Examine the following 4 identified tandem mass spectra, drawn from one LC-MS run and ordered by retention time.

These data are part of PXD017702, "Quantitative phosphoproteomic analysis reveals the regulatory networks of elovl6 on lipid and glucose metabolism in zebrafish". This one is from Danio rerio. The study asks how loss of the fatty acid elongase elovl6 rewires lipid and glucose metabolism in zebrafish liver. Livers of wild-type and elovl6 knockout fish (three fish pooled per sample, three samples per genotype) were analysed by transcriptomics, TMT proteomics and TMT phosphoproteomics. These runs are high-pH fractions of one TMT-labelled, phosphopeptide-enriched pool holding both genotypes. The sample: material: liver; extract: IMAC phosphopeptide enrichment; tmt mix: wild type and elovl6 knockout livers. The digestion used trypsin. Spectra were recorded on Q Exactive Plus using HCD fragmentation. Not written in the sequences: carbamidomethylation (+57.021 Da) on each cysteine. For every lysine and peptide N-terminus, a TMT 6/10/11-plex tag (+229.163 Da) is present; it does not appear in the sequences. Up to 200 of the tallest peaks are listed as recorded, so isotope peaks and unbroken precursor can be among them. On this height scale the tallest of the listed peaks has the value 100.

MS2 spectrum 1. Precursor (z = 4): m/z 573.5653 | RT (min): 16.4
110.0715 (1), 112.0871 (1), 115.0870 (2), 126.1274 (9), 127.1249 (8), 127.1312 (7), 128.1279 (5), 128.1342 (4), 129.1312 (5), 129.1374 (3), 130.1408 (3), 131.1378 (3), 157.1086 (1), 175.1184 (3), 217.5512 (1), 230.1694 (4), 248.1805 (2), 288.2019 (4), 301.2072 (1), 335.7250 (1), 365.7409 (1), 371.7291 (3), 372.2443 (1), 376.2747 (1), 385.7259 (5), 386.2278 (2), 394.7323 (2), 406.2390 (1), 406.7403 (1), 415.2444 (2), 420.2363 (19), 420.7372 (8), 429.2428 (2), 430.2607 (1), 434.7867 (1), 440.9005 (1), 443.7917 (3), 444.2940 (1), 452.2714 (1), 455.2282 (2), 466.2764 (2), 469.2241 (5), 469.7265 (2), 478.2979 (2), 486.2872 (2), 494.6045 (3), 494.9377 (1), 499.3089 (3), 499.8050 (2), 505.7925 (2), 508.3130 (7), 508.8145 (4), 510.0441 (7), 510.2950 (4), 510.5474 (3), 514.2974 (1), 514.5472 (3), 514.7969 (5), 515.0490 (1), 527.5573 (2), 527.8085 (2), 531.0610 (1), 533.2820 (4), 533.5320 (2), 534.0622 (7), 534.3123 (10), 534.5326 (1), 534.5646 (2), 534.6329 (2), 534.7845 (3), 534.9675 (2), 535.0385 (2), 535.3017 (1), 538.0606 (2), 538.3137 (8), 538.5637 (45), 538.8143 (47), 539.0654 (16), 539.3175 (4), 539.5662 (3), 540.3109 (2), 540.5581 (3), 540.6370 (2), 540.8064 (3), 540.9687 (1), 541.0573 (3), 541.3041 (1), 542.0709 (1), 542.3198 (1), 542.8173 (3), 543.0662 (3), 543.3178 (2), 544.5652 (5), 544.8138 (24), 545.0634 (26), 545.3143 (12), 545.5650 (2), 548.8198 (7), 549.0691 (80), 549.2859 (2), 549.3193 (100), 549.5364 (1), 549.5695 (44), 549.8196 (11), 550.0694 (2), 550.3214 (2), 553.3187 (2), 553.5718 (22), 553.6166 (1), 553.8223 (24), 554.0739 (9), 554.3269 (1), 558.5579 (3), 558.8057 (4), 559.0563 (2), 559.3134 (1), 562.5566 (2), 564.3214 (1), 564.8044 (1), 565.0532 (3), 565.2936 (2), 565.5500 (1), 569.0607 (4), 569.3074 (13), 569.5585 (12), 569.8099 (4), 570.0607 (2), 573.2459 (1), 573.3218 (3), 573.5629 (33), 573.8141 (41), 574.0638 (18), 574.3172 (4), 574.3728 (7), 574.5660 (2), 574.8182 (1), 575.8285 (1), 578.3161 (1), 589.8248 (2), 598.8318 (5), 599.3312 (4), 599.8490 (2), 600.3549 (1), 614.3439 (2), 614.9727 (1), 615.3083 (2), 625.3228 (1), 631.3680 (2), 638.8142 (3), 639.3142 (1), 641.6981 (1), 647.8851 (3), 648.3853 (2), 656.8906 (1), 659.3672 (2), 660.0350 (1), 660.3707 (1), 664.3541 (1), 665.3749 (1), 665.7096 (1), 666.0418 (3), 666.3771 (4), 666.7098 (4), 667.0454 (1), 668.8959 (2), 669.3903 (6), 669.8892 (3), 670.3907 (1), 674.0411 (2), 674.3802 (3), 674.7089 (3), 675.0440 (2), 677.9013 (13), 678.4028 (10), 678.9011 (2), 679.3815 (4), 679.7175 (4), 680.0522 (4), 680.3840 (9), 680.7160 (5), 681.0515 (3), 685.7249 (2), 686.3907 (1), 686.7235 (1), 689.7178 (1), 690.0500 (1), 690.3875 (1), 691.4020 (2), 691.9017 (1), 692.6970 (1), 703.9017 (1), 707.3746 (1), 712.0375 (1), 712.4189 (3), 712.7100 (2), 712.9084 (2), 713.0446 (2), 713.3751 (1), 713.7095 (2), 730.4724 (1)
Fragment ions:
175.1184  y1
730.4724  y4
365.7409  y4 2+
443.7917  y5 2+
508.3130  y6 2+
677.9013  y9 2+
452.2714  y9 3+
664.3541  y14 3+
301.2072  b1
372.2443  b2
486.2872  b3
614.3439  b4
385.7259  b5 2+
469.2241  b6 2+
638.8142  b9 2+
157.1086  y1-H2O
434.7867  y5-H2O 2+
499.3089  y6-H2O 2+
564.3214  y7-NH3 2+
668.8959  y9-H2O 2+
669.3903  y9-NH3 2+
712.4189  y10-H3PO4 2+
420.2363  b6-H3PO4 2+
565.2936  b8-H2O 2+
589.8248  b9-H3PO4 2+
549.0691  prec-H3PO4 4+
569.0607  prec-H2O 4+
569.3074  prec-NH3 4+
573.5629  prec 4+
112.0871  imm R-NH3
230.1694  tag ion
126.1274  reporter
127.1249  reporter
127.1312  reporter
128.1279  reporter
128.1342  reporter
129.1312  reporter
129.1374  reporter
130.1408  reporter
131.1378  reporter
386.2278  b5 2+ 13C
420.7372  b6-H3PO4 2+ 13C
444.2940  y5 2+ 13C
469.7265  b6 2+ 13C
508.8145  y6 2+ 13C
549.3193  prec-H3PO4 4+ 13C
549.5695  prec-H3PO4 4+ 13C2
549.8196  prec-H3PO4 4+ 13C3
569.5585  prec-NH3 4+ 13C
569.8099  prec-NH3 4+ 13C2
570.0607  prec-NH3 4+ 13C3
573.8141  prec 4+ 13C
574.0638  prec 4+ 13C2
574.3172  prec 4+ 13C3
639.3142  b9 2+ 13C
669.8892  y9-NH3 2+ 13C
670.3907  y9-NH3 2+ 13C2
678.4028  y9 2+ 13C
678.9011  y9 2+ 13C2
Peptide call: AANQRS[Phospho]PLEERPTKR
Confidence: confident
Could also be: none
Theoretical neutral mass: 2290.2313 Da
Bonds covered: 10 of 14
Protein's organism: Danio rerio
Stretches of unproven order: P7-E9, P12-K14

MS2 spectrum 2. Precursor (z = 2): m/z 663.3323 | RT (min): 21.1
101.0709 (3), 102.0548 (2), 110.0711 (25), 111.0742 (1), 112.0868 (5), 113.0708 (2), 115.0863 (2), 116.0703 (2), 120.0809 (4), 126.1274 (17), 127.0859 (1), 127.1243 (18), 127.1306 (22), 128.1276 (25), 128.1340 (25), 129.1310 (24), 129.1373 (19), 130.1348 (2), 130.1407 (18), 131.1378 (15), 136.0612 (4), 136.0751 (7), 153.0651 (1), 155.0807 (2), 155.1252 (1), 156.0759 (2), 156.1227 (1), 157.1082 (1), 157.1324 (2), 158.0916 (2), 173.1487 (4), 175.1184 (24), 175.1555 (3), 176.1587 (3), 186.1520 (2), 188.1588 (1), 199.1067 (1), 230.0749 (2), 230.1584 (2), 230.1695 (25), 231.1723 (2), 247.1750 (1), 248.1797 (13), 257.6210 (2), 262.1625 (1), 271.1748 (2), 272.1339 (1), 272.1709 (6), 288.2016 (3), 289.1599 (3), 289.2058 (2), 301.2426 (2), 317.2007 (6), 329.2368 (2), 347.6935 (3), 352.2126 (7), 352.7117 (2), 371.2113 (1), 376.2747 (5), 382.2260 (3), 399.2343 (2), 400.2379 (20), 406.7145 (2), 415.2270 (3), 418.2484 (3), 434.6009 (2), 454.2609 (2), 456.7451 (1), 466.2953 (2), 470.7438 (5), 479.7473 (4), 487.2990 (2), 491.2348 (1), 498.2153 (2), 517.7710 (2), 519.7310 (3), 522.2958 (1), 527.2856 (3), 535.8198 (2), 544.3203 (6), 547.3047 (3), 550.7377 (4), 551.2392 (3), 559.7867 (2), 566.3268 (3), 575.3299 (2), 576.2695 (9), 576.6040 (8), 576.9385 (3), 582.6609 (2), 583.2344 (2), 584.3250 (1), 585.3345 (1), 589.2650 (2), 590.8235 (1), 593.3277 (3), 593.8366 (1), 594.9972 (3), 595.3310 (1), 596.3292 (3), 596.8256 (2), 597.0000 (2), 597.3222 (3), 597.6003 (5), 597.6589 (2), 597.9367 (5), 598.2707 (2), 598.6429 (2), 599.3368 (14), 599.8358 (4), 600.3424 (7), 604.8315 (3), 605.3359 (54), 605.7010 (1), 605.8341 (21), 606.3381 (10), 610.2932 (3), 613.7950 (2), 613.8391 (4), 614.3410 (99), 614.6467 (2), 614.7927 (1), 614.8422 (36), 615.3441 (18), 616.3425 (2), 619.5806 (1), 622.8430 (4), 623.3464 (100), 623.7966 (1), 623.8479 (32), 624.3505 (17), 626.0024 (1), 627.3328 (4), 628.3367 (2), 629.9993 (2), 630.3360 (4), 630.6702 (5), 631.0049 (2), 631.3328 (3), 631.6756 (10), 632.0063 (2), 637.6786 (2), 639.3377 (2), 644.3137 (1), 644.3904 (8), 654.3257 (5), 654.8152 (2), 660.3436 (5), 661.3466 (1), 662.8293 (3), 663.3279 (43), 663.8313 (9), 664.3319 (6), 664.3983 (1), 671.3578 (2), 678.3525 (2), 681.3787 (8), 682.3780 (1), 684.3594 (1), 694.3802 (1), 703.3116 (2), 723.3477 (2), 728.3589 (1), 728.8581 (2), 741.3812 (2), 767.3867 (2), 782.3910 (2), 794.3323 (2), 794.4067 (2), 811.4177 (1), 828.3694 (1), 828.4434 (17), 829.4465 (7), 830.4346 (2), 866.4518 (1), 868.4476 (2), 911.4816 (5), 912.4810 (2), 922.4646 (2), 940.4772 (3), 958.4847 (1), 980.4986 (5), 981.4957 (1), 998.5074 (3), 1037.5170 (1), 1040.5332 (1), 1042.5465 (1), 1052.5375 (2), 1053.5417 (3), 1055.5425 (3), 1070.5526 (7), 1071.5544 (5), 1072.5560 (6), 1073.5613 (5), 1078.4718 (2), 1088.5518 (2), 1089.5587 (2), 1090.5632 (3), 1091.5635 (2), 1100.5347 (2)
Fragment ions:
175.1184  y1
288.2016  y2
487.2990  y4
544.3203  y5
681.3787  y6
828.4434  y7
317.2007  b1
498.2153  b2
519.7310  b7 2+
576.2695  b8 2+
157.1082  y1-H2O
158.0916  y1-NH3
271.1748  y2-NH3
399.2343  y3-NH3
527.2856  y5-NH3
811.4177  y7-NH3
911.4816  y8-H3PO4
400.2379  b2-H3PO4
547.3047  b3-H3PO4
684.3594  b4-H3PO4
741.3812  b5-H3PO4
406.7145  b6-H3PO4 2+
940.4772  b7-H3PO4
470.7438  b7-H3PO4 2+
614.3410  prec-H3PO4 2+
654.3257  prec-H2O 2+
654.8152  prec-NH3 2+
663.3279  prec 2+
101.0709  imm Q
110.0711  imm H
112.0868  imm R-NH3
120.0809  imm F
230.1695  tag ion
126.1274  reporter
127.1243  reporter
127.1306  reporter
128.1276  reporter
128.1340  reporter
129.1310  reporter
129.1373  reporter
130.1348  reporter
130.1407  reporter
131.1378  reporter
111.0742  imm H 13C
231.1723  tag ion 13C
614.8422  prec-H3PO4 2+ 13C
615.3441  prec-H3PO4 2+ 13C2
663.8313  prec 2+ 13C
664.3319  prec 2+ 13C2
682.3780  y6 13C
829.4465  y7 13C
912.4810  y8-H3PO4 13C
Peptide call: ST[Phospho]FHGAQLR
Confidence: confident
Could also be: none
Theoretical neutral mass: 1324.6492 Da
Bonds covered: 7 of 8
Protein's organism: Danio rerio
Stretches of unproven order: A6-Q7

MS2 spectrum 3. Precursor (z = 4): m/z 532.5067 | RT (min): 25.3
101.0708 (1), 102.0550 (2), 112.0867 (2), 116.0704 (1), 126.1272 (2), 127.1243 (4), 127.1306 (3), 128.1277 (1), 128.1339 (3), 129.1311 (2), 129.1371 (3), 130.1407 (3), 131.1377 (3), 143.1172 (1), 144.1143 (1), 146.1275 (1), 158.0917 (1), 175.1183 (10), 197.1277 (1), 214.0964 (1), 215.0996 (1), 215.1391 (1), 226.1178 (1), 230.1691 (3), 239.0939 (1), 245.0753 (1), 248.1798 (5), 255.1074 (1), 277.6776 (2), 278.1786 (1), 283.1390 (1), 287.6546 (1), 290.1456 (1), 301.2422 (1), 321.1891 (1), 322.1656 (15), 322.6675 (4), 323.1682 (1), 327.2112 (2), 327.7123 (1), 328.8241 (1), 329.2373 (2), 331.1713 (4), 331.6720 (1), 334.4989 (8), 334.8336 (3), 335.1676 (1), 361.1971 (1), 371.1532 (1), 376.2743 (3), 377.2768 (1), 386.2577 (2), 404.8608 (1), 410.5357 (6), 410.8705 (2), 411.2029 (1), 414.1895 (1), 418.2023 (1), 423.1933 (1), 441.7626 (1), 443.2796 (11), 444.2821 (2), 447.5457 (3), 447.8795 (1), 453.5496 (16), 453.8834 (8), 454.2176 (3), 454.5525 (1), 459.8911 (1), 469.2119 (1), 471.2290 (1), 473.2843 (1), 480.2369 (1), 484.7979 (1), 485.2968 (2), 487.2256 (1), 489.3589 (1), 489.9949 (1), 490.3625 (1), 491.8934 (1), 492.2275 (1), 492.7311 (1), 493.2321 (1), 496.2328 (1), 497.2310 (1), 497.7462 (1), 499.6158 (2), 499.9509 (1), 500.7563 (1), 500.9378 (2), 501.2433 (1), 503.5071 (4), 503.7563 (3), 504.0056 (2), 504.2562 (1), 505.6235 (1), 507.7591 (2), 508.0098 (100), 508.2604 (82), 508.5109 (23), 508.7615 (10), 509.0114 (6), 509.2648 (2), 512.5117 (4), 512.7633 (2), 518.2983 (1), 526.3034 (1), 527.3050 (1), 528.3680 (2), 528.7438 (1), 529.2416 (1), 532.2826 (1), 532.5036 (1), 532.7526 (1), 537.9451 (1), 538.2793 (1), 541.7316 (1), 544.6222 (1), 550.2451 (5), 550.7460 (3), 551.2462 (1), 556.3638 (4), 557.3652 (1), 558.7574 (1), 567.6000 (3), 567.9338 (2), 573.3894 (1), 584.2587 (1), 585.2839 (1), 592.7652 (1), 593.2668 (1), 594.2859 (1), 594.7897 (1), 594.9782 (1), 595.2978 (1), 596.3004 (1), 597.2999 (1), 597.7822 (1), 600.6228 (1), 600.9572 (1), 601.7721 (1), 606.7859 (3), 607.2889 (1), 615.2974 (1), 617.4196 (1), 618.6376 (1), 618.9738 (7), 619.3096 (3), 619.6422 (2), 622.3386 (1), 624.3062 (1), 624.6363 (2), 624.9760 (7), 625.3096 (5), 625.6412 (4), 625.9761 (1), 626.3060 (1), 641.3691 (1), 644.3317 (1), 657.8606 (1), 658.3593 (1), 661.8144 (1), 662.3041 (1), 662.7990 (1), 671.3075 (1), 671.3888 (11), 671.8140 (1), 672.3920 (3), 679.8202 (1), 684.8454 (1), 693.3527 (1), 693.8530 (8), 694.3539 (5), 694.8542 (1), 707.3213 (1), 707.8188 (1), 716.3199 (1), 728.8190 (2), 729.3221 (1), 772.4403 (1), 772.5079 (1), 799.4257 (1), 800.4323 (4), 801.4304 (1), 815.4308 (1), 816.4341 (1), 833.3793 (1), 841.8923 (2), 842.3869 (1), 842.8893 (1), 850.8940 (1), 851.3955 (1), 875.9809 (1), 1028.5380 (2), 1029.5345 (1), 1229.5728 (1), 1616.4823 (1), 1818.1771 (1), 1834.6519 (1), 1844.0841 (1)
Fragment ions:
175.1183  y1
290.1456  y2
418.2023  y3
287.6546  y4 2+
371.1532  y5 2+
329.2373  b1
386.2577  b2
443.2796  b3
556.3638  b4
671.3888  b5
800.4323  b6
1028.5380  b8
693.8530  b11 2+
158.0917  y1-NH3
322.1656  y5-H3PO4 2+
423.1933  y7-H3PO4 2+
501.2433  y8-H3PO4 2+
558.7574  y9-H3PO4 2+
615.2974  y10-H3PO4 2+
679.8202  y11-H3PO4 2+
850.8940  y15-H3PO4 2+
684.8454  b11-H2O 2+
301.2422  a1
528.3680  a4
772.4403  a6
508.0098  prec-H3PO4 4+
532.5036  prec 4+
245.0753  internal DE
101.0708  imm Q
102.0550  imm E
112.0867  imm R-NH3
230.1691  tag ion
126.1272  reporter
127.1243  reporter
127.1306  reporter
128.1277  reporter
128.1339  reporter
129.1311  reporter
129.1371  reporter
130.1407  reporter
131.1377  reporter
322.6675  y5-H3PO4 2+ 13C
323.1682  y5-H3PO4 2+ 13C2
444.2821  b3 13C
508.2604  prec-H3PO4 4+ 13C
508.5109  prec-H3PO4 4+ 13C2
508.7615  prec-H3PO4 4+ 13C3
532.7526  prec 4+ 13C
557.3652  b4 13C
672.3920  b5 13C
694.3539  b11 2+ 13C
694.8542  b11 2+ 13C2
801.4304  b6 13C
851.3955  y15-H3PO4 2+ 13C
1029.5345  b8 13C
Peptide call: VGGLDEIDRSDS[Phospho]RQDR
Confidence: fairly confident
Could also be: VGGLDEIDRS[Phospho]DSRQDR [doubtful]
Theoretical neutral mass: 2125.9956 Da
Bonds covered: 12 of 15
Protein's organism: Danio rerio
Stretches of unproven order: I7-D8, R9-D11

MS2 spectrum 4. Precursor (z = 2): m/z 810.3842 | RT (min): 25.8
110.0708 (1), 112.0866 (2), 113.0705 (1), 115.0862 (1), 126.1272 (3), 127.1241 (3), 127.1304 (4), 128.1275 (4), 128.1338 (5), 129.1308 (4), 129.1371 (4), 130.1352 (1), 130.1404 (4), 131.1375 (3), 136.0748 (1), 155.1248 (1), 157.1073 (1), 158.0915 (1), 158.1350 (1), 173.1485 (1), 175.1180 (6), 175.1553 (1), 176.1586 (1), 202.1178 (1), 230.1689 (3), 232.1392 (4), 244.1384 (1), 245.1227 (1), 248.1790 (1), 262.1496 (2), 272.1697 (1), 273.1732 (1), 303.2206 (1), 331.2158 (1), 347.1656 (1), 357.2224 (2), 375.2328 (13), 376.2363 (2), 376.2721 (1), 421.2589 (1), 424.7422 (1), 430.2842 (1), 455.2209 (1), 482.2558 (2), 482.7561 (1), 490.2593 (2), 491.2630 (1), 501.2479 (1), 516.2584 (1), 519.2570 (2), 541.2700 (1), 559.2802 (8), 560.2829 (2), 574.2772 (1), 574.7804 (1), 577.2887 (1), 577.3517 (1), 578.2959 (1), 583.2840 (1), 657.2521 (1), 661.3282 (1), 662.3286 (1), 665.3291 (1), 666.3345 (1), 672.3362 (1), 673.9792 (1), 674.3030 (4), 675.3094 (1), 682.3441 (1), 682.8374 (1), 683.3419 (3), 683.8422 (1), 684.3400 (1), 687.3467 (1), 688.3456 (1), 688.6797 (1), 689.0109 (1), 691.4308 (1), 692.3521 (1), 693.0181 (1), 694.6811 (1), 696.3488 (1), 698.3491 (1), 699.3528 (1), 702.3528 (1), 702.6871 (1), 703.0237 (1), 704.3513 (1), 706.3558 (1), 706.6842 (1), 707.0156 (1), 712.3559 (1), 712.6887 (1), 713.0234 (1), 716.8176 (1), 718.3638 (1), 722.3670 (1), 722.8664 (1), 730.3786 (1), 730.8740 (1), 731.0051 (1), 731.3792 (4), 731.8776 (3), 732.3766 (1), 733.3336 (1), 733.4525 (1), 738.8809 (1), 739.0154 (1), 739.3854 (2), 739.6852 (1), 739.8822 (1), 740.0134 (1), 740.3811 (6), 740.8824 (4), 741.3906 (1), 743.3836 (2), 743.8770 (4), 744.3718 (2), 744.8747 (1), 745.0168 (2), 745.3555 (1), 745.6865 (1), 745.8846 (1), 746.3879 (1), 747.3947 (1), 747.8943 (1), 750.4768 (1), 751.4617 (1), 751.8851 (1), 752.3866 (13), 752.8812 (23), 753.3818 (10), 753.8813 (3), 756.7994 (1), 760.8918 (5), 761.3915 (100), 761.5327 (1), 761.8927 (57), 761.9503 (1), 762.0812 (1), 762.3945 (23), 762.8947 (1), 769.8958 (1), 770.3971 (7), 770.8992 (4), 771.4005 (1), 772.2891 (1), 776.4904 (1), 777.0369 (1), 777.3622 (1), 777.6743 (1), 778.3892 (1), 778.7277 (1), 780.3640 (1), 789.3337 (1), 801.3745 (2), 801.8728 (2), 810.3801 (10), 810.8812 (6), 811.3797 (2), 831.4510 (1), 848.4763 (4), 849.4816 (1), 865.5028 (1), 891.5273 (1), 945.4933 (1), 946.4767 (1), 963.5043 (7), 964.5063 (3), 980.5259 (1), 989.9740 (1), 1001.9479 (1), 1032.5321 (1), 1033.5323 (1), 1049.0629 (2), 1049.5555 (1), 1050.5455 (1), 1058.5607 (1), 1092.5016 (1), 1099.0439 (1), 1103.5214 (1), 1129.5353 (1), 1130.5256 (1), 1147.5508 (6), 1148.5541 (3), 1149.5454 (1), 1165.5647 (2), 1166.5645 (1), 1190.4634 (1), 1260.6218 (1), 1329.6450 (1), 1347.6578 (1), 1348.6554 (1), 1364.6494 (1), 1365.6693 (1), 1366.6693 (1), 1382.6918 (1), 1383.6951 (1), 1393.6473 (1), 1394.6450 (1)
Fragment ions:
175.1180  y1
262.1496  y2
375.2328  y3
490.2593  y4
657.2521  y5
772.2891  y6
331.2158  b1
430.2842  b2
577.3517  b3
733.4525  b4
848.4763  b5
424.7422  b5 2+
963.5043  b6
482.2558  b6 2+
157.1073  y1-H2O
158.0915  y1-NH3
244.1384  y2-H2O
245.1227  y2-NH3
357.2224  y3-H2O
559.2802  y5-H3PO4
674.3030  y6-H3PO4
789.3337  y7-H3PO4
1092.5016  y9-H3PO4
831.4510  b5-NH3
945.4933  b6-H2O
946.4767  b6-NH3
1032.5321  b7-H3PO4
1147.5508  b8-H3PO4
574.2772  b8-H3PO4 2+
1347.6578  b10-H3PO4
303.2206  a1
761.3915  prec-H3PO4 2+
801.3745  prec-H2O 2+
810.3801  prec 2+
112.0866  imm R-NH3
230.1689  tag ion
126.1272  reporter
127.1241  reporter
127.1304  reporter
128.1275  reporter
128.1338  reporter
129.1308  reporter
129.1371  reporter
130.1352  reporter
130.1404  reporter
131.1375  reporter
376.2363  y3 13C
482.7561  b6 2+ 13C
491.2630  y4 13C
560.2829  y5-H3PO4 13C
574.7804  b8-H3PO4 2+ 13C
675.3094  y6-H3PO4 13C
761.8927  prec-H3PO4 2+ 13C
762.3945  prec-H3PO4 2+ 13C2
762.8947  prec-H3PO4 2+ 13C3
801.8728  prec-H2O 2+ 13C
810.8812  prec 2+ 13C
811.3797  prec 2+ 13C2
849.4816  b5 13C
964.5063  b6 13C
1033.5323  b7-H3PO4 13C
1148.5541  b8-H3PO4 13C
1348.6554  b10-H3PO4 13C
Peptide call: TVFRDDS[Phospho]DLSR
Confidence: confident
Could also be: none
Theoretical neutral mass: 1618.7555 Da
Bonds covered: 10 of 10
Protein's organism: Danio rerio
Stretches of unproven order: none